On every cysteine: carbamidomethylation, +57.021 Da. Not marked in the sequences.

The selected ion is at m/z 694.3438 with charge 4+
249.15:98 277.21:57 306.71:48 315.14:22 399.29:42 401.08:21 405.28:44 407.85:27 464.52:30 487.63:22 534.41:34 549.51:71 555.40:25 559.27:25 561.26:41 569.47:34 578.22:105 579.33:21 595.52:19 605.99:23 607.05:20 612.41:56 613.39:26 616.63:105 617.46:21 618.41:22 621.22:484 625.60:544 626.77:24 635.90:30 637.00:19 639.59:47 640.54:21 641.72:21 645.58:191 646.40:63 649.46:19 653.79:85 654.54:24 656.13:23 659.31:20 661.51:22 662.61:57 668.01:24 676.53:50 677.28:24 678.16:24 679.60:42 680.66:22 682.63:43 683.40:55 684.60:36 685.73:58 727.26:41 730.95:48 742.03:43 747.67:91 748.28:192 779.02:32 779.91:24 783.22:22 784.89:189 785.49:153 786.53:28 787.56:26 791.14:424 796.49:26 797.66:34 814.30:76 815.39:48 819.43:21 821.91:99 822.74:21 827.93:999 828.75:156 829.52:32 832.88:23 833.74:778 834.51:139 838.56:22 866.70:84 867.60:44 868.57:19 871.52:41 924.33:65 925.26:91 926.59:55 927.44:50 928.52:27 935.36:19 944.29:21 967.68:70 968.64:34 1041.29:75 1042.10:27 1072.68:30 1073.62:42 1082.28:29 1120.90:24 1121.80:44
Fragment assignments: y23+++ at 833.74, y22+++ at 791.14, y19+++ at 645.58, y22-H2O+++ at 784.89, y17+++ at 578.22, y18+++ at 616.63, a2+ at 249.15, y21+++ at 747.67, y13-H2O++ or y13-NH3++ at 653.79, y17++ at 866.70, y8+ at 814.30, b2+ at 277.21, y6+ at 612.41, y8+ 13C at 815.39, b3+ at 405.28, y3+ at 399.29, y7+ at 727.26, y6+ 13C at 613.39, y5+ at 555.40
Best candidate: YIQECFSDGTLHLIGLLSDGGVHSR
Match probability: 0.99
Monoisotopic mass: 2773.3494 Da; Error: -1.2 ppm; Explained intensity: 33%; Cleavages seen: 11 of 24; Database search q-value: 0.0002; Protein's organism: Ceratopteris richardii; Precursor neutral mass: 2773.346 Da

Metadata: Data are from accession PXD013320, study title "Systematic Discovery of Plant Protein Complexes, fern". The sample comes from Ceratopteris richardii. The peptides result from digestion with trypsin. MS instrument: Orbitrap Fusion. Expect fragment mass errors of up to 0.5 m/z.